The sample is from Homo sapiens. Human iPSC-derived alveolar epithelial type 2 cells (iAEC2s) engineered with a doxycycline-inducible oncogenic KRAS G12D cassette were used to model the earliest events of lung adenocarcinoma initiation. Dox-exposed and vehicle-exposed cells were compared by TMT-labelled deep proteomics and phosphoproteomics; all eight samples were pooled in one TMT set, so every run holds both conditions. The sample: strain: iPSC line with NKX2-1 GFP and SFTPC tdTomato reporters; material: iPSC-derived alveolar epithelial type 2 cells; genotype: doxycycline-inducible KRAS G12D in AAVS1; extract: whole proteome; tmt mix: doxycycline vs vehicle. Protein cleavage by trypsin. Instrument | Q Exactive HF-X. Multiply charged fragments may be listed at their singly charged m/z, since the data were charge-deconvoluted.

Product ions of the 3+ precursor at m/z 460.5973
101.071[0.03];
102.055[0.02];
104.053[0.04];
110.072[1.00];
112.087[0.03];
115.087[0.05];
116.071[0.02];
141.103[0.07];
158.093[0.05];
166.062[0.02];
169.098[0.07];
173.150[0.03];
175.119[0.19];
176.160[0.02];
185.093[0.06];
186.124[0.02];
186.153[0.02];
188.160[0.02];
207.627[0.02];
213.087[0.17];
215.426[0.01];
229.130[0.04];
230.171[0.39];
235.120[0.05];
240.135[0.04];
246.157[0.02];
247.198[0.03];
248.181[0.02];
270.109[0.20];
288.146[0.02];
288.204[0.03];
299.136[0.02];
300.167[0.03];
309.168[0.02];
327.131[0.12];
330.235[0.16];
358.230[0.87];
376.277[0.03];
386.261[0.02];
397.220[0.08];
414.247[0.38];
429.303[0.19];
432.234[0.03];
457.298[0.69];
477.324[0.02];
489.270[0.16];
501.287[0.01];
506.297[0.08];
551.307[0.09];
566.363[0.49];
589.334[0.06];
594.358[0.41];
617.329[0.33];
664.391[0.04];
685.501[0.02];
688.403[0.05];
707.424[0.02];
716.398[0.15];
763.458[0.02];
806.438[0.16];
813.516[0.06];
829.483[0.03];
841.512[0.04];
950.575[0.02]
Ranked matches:
1. (tmt)-QMQVLHPAAR (prob. 0.99)
Mods: a TMT 6/10/11-plex tag on the N-terminus; Chemical formula: C57[13C]4H103N18[15N]O15S; Bonds covered: 8 of 9; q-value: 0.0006; Source protein: T-complex protein 1 subunit delta (CCT4, P50991); Location: 80-89; Taxon: Homo sapiens; Precursor neutral mass: 1378.770 Da; Order not fixed by the main ion series: P7-A8
Identified fragments: {"imm. H": 110.07, "b1": 358.23, "cleaved tag": 230.17, "y4": 414.25, "b3": 617.33, "y1": 175.12, "b2": 489.27, "a1": 330.24, "b4": 716.40, "y5": 551.31, "y4-NH3": 397.22, "int. PA-CO": 141.10, "int. PA": 169.10, "a3": 589.33, "a4": 688.40, "y1-NH3": 158.09, "int. HP": 235.12, "int. PAA": 240.14, "imm. M": 104.05, "y2-NH3": 229.13, "y6": 664.39, "y3-NH3": 300.17, "b5": 829.48, "imm. Q": 101.07, "imm. R-NH3": 112.09, "y2": 246.16, "y7": 763.46, "y4 2+": 207.63}